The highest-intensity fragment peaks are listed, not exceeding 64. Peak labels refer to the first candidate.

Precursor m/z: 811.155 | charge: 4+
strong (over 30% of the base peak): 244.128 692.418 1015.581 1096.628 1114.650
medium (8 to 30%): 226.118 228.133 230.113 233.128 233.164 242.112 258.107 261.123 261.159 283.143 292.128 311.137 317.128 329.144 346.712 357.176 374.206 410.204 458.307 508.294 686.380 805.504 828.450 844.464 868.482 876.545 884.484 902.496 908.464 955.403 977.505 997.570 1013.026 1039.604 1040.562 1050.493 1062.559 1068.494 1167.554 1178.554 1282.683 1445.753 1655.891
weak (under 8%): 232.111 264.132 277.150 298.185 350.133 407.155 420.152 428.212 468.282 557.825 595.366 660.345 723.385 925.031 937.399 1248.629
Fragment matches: 458.307 [y4], 595.366 [y5], 298.185 [y5²⁺], 692.418 [y6], 346.712 [y6²⁺], 805.504 [y7], 876.545 [y8], 1039.604 [y9], 1096.628 [y10], 1282.683 [y11], 1445.753 [y12], 723.385 [y12²⁺], 1655.891 [y14], 828.450 [y14²⁺], 1040.562 [y18²⁺], 908.464 [y25³⁺], 420.152 [b4], 242.112 [b3-H2O], 226.118 [internal GVS-H2O], 244.128 [internal GVS], 292.128 [internal GYA], 317.128 [internal GC[+57.0215]V], 329.144 [internal GDGV], 374.206 [internal PIY], 407.155 [internal YE[+57.0215]G]
Matches:
1. TTGC[+57.0215]VLDSGDGVSHTVPIYE[+57.0215]GYALPHAVIR - possible, 40%

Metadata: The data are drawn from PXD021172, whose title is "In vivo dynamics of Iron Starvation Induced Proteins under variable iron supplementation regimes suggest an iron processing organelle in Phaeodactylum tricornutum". Organism of origin: Phaeodactylum tricornutum. Recorded for this sample: material: cells. Proteins were subjected to digestion with trypsin. For these measurements the instrument was Q Exactive Plus.